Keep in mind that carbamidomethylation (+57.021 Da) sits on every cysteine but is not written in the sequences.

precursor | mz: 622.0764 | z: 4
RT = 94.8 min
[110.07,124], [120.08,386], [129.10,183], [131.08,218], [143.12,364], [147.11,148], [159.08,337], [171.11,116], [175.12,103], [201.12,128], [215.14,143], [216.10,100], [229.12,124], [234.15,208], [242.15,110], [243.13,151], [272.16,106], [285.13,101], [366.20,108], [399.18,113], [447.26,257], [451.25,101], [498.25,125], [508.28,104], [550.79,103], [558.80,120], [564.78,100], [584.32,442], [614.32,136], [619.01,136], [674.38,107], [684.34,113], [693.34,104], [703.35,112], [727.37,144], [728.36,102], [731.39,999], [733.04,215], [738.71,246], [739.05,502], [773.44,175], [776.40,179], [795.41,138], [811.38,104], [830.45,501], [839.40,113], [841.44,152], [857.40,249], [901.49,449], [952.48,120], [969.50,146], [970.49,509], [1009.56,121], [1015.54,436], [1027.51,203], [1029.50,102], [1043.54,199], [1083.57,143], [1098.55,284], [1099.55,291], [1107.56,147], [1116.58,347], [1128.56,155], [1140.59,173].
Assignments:
ion	m/z
Imm-H	110.07
Imm-F	120.08
y1-H2O+	129.10
a2+	131.08
internal GI-CO	143.12
y1+	147.11
b2+	159.08
internal GI	171.11
internal DL-CO	201.12
internal IE-CO	215.14
internal TN	216.10
internal DL	229.12
y2+	234.15
internal LQ	242.15
internal IE	243.13
b3+	272.16
internal FH	285.13
y6++	366.20
internal FHN	399.18
y4+	447.26
y8++	451.25
internal VFHN	498.25
y9++	508.28
y10++	558.80
b10++	564.78
y5+	584.32
y11-NH3++	614.32
y16+++	619.01
b13-NH3++	727.37
y6+	731.39
y19+++	738.71
y19+++ iso1	739.05
y20+++	776.40
y21+++	795.41
y7+	830.45
y8+	901.49
y9+	1015.54
b9+	1029.50
y10-NH3+	1099.55
y19++	1107.56
y10+	1116.58
b10+	1128.56
Rank 1: TGIEDDLREVLQTNAVFHNVSK
Match confidence: 90%
Modifications: none | Monoisotopic mass: 2484.2609 Da | Mass error: +6.3 ppm | Backbone bonds with an ion: 15 of 21 | Protein match: rRNA metabolism protein, SBDS family protein (TGME49_202470, S8GNT1) | Residues: 41-62 | Protein's organism: Toxoplasma gondii | Precursor neutral mass: 2484.276 Da | Order not fixed by the main ion series: E4-D6, L7-E9, L11-Q12, N19-V20

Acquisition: The origin of the sample is Toxoplasma gondii ME49. Sample details: strain: ME49; extract: in-gel tryptic digest. Protease: trypsin. Acquired on Orbitrap Eclipse.